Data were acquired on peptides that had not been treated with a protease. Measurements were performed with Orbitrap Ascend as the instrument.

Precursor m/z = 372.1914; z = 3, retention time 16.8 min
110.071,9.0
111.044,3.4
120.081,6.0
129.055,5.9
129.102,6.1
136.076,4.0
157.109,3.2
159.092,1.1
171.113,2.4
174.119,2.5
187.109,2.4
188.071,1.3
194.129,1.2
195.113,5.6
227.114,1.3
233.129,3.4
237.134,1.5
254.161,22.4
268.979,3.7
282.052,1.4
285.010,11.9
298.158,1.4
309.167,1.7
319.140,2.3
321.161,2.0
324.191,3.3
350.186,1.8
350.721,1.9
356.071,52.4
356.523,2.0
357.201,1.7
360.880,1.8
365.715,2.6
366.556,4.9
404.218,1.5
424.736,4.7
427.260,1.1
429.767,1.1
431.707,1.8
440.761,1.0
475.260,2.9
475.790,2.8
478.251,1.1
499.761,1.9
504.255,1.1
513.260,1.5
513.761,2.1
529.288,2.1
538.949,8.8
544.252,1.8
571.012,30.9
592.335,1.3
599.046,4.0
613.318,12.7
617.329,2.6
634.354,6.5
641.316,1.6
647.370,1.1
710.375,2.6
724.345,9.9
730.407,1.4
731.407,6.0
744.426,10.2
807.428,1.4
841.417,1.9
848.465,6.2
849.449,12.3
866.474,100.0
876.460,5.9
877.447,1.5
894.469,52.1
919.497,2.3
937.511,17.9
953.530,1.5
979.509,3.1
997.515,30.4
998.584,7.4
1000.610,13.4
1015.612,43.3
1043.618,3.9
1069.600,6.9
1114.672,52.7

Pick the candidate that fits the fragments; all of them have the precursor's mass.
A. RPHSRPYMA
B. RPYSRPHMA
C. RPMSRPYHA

Option A: RPHSRPYMA. Matched ions (b and y): 7 for A, 4 for B and 3 for C.

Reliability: very high
Ion assignments:
- immonium H, 110.071
- immonium Y, 136.076
- b3-18^2+, 187.109
- b2-17, 237.134
- b2, 254.161
- b5-17^2+, 309.167
- b6-18^2+, 357.201
- b4, 478.251
- b8-18^2+, 504.255
- b8^2+, 513.260
- b5-17, 617.329
- b5, 634.354
- y6, 724.345
- b6, 731.407
- a7, 866.474
- b7-18, 876.460
- b7-17, 877.447
- b7, 894.469